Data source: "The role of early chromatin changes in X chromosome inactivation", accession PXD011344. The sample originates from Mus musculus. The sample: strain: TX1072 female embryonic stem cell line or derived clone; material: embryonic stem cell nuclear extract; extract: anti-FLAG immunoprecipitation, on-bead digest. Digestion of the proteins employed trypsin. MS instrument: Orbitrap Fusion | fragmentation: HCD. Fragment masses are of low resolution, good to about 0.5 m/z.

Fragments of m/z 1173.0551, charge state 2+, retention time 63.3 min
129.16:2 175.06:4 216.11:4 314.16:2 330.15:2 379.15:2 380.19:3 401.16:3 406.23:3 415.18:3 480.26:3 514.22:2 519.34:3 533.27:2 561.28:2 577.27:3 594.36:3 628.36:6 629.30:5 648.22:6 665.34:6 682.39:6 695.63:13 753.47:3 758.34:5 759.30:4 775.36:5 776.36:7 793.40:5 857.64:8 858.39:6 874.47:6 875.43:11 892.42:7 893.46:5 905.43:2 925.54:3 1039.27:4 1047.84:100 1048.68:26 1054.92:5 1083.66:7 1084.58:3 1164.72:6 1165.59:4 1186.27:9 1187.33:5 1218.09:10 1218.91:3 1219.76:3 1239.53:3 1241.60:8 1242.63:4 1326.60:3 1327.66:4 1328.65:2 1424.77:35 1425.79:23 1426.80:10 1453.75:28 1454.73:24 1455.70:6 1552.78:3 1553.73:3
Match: TYNTNAQVPDSAGTATAYLCGVK, probability 0.99
Modified residues: none | Molecular formula: C100H157N27O36S | Error: -2.1 ppm | Cleavages seen: 12 of 22 | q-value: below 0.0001 | Measured neutral mass: 2344.096 Da
Fragment ions: y15 at 1453.75, y15+i at 1454.73, b8-17 at 875.43, y13 at 1241.60, y11 at 1083.66, b7-17 at 776.36, b8 at 892.42, b6-17 at 648.22, y6 at 682.39, b8-18 at 874.47, b7-18 at 775.36, b7 at 793.40, y13+i at 1242.63, b4 at 480.26, b5-17 at 577.27, y16 at 1552.78, b5 at 594.36, y11+i at 1084.58, y4 at 406.23, y7 at 753.47, y9 at 925.54, y16+i at 1553.73, y5 at 519.34, y1-18 at 129.16, b3 at 379.15